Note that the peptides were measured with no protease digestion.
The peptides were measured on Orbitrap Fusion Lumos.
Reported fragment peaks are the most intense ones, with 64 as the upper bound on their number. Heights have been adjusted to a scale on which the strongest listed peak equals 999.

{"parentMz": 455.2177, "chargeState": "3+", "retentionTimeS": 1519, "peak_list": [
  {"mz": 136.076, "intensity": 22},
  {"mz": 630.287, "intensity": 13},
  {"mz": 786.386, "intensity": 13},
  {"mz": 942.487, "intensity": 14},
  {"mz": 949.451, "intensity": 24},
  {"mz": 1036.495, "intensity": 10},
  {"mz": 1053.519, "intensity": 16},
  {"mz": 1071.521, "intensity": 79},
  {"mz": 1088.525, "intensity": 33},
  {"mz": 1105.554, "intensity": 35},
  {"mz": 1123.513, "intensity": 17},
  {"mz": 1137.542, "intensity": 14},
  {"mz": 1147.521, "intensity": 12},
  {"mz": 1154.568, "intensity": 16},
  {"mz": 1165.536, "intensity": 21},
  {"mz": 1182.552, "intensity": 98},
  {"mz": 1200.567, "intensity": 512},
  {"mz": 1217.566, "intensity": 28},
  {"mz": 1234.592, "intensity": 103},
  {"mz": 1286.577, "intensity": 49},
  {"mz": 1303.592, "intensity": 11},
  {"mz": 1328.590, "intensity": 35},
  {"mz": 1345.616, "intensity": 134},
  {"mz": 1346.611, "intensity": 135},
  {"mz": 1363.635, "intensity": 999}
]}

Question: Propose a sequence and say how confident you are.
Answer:
1. EERYRYREY (very high, 99%)

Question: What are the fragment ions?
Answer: 136.076 = Y immonium, 630.287 = y4, 786.386 = y5, 949.451 = y6, 1036.495 = b7-17, 1053.519 = b7, 1088.525 = y7-17, 1105.554 = y7, 1154.568 = a8, 1165.536 = b8-17, 1182.552 = b8, 1217.566 = y8-17, 1234.592 = y8, 1363.635 = p

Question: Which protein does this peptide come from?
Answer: Pre-mRNA 3'-end-processing factor FIP1 (FIP1L1, Q6UN15), residues 502 to 510.

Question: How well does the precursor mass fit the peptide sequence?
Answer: Theory gives m/z 455.2178; the error is then -0.3 ppm.